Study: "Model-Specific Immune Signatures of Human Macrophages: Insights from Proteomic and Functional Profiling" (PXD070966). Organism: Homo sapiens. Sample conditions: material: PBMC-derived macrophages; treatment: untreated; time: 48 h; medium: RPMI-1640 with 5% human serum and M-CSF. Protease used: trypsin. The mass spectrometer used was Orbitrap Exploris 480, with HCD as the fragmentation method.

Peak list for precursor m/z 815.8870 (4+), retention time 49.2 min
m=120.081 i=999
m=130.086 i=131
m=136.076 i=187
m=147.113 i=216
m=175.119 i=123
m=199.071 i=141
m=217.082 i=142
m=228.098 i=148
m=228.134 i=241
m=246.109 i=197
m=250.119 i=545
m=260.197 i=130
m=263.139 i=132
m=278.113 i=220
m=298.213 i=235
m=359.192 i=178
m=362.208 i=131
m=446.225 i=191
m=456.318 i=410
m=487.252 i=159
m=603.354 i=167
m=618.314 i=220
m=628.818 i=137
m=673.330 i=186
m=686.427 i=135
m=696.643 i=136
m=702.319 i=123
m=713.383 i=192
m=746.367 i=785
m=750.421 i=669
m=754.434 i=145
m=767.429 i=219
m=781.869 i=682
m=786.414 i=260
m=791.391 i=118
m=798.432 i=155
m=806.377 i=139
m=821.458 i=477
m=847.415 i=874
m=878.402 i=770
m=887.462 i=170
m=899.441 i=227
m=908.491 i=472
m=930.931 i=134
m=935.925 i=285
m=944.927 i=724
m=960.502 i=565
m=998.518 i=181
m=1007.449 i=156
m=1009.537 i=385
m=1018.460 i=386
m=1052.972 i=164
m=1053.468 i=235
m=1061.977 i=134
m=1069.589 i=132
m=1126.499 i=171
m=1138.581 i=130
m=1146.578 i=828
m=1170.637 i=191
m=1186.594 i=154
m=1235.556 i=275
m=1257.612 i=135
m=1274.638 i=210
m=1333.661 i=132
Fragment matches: 147.11 y1+ +K, 260.20 y2+ +L, 456.32 y4+ +PV, 603.35 y5+ +M[+15.9949], 750.42 y6+ +F, 821.46 y7+ +A, 908.49 y8+ +S, 1009.54 y9+ +T, 1138.58 y10+ +E, 278.11 b2+ +NY, 944.93 b17++, 1018.46 b18++ +F, 1061.98 b19++ +S, 1126.50 b20++ +E, 130.09 y1-NH3+, 686.43 y6-CH4SO+, 935.93 b17-H2O++, 1052.97 b19-H2O++, 1053.47 b19-NH3++, 250.12 a2+, 199.07 SE-H2O internal, 217.08 SE internal, 120.08 Imm-F, 136.08 Imm-Y
Peptide candidates:
#1 NYSEGLTM[+15.9949]HTHIVSTSNFSETSAFM[+15.9949]PVLK (90%)
Modified residues: oxidation on M8 and oxidation on M25 | Calculated mass: 3259.5166 Da | Matched intensity: 42% | Backbone bonds with an ion: 12 of 28 | Protein: Protein transport protein Sec31A (SEC31A, O94979) | Organism: Homo sapiens | Neutral mass: 3259.519 Da | Order not fixed by the main ion series: N1-Y2, S3-N17, P26-V27
Probably co-isolated: YVVVTGITPTPLGEGK, charge 2, m/z 815.96; its peaks: 263.14 b2+, 362.21 b3+, 798.43 y8+, 1069.59 y11+, 1170.64 y12+